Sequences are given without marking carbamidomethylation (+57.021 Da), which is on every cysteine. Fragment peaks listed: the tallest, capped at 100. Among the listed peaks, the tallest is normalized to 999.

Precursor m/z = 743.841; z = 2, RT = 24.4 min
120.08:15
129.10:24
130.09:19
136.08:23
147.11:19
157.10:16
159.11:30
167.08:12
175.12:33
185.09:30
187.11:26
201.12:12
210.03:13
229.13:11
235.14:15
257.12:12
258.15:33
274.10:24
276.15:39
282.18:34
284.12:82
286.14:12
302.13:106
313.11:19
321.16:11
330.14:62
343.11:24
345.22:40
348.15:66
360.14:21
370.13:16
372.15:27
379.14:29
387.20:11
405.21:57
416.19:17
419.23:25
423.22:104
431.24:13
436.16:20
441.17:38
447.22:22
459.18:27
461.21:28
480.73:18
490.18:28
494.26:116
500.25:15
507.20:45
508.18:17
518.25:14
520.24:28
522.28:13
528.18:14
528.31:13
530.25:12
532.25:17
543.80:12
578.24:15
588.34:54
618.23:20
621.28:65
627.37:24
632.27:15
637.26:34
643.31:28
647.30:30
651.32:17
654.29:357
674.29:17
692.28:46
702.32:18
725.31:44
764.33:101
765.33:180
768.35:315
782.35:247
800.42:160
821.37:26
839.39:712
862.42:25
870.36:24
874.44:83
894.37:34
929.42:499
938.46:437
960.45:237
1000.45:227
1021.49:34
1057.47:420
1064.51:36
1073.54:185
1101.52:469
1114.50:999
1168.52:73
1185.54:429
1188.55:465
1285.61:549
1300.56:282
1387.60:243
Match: VSDAGGAFQCAFEK (high)
Modifications: only the fixed ones
Calculated mass: 1485.6558 Da
Share of listed intensity explained: 50%
Backbone bonds with an ion: 12 of 13
Protein match: Alpha-glucan water dikinase-like N-terminal Ig-like domain-containing protein (PPAR00522_LOCUS14156, A0A7S0V7M8)
Protein positions: 217-230
Measured neutral mass: 1485.667 Da
Ions assigned:
imm. F 120.08
y1-H2O 129.10
y1-NH3 130.09
y1 147.11
a2 159.11
b2 187.11
int AGGA 257.12
y2-H2O 258.15
int SDA 274.10
b3-H2O 284.12
b3 302.13
int AFE-H2O 330.14
int AFE 348.15
int QCA 360.14
int CAF 379.14
y3-H2O 405.21
y3 423.22
int FQC 436.16
y4 494.26
int CAFE 508.18
y9-H2O^2+ 520.24
y5-NH3 637.26
y5 654.29
y6-H2O 764.33
y6-NH3 765.33
y6 782.35
y7 929.42
y8 1000.45
y9 1057.47
y10 1114.50
y11-NH3 1168.52
y11 1185.54
y12 1300.56
y13 1387.60

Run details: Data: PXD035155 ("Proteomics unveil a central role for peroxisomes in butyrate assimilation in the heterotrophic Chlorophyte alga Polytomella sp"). The sample under study is from Polytomella sp. SAG 198.80. The sample: strain: SAG 198.80; material: cells; medium: HAP medium with acetate (1 gC/L); time: exponential growth phase. The digestion used trypsin. Spectrometer: Q Exactive HF.